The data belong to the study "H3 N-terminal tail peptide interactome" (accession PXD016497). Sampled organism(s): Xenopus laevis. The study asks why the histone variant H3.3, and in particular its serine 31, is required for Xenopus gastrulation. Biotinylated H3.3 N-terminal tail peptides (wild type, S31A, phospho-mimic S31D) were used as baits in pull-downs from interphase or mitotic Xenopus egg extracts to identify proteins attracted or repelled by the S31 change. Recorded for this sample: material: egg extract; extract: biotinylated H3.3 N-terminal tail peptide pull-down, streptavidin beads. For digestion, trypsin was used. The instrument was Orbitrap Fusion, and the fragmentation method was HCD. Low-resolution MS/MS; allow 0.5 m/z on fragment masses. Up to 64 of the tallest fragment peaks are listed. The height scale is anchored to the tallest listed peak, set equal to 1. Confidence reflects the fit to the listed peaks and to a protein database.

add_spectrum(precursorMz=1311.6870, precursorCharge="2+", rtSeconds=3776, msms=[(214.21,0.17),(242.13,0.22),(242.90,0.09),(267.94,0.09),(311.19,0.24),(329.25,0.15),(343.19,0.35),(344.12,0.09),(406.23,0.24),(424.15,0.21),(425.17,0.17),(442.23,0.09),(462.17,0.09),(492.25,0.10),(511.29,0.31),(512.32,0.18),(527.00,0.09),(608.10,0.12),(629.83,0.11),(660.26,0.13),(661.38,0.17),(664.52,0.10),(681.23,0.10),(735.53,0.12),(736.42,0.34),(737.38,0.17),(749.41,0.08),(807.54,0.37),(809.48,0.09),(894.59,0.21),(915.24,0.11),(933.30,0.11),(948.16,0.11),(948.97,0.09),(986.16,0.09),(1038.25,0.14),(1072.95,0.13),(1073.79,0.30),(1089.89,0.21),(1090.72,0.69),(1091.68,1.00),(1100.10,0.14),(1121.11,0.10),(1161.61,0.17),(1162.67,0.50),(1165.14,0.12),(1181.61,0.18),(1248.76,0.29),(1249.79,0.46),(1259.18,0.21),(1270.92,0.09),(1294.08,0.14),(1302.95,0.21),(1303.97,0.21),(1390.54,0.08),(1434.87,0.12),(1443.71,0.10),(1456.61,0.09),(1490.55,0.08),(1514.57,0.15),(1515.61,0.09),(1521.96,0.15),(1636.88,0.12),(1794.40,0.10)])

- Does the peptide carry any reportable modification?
  No modifications to list.

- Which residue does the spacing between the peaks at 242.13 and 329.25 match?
  The gap equals 87.12 and corresponds to serine (S), which has a residue mass of 87.03.

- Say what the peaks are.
  343.19 (y3); 511.29 (y5); 736.42 (y7); 807.54 (y8); 894.59 (y9); 1090.72 (y11); 1161.61 (y12); 1248.76 (y13); 1434.87 (y15); 1636.88 (y17); 242.13 (b2); 329.25 (b3); 442.23 (b4); 311.19 (b3-H2O); 424.15 (b4-H2O); 1443.71 (b15-H2O); 214.21 (a2); 1302.95 (parent-H2O++); 737.38 (y7 M+1)

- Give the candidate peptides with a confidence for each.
  QISIPTSTSADSSVSAPVSAPQPAPVK [0.99]

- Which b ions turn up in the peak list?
  b2, b3 and b4.

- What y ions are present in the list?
  y3, y5, y7, y8, y9, y11, y12, y13, y15 and y17.